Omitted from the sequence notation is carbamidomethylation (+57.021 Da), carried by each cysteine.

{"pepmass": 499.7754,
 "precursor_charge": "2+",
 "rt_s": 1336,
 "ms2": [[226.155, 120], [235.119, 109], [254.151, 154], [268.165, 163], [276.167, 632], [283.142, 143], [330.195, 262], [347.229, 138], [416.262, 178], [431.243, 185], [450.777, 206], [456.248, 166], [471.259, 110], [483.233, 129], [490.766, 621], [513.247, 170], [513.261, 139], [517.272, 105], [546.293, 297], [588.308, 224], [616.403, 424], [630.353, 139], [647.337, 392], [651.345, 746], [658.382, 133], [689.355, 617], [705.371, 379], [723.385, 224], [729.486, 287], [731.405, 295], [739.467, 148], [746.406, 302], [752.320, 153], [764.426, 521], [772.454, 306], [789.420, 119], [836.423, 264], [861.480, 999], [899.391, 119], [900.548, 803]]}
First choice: HPLFIDTR
Confidence: confident
Alternatives: none in contention
Modified residues: none
Chemical formula: C46H71N13O12
Error: +1.7 ppm
Explained intensity: 43%
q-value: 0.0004
Precursor neutral mass: 997.536 Da
Order not shown by the fragments: F4-D6, T7-R8
Fragment ions:
276.167	y_2
651.345	y_5
764.426	y_6
861.480	y_7
431.243	y_7²⁺
235.119	b_2
723.385	b_6
746.406	y_6-H2O
330.195	b_3-H2O
705.371	b_6-H2O
490.766	prec-H2O²⁺

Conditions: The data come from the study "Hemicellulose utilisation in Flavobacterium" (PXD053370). Material from Flavobacterium sp. F52 was analysed. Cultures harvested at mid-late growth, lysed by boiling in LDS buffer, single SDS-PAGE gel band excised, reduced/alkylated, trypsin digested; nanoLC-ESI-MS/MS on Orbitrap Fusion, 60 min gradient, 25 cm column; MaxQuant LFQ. Conditions of this sample: material: whole cells; medium: minimal A medium with glucose. Peptides were generated by digestion with trypsin. The peptides were measured on Orbitrap Fusion.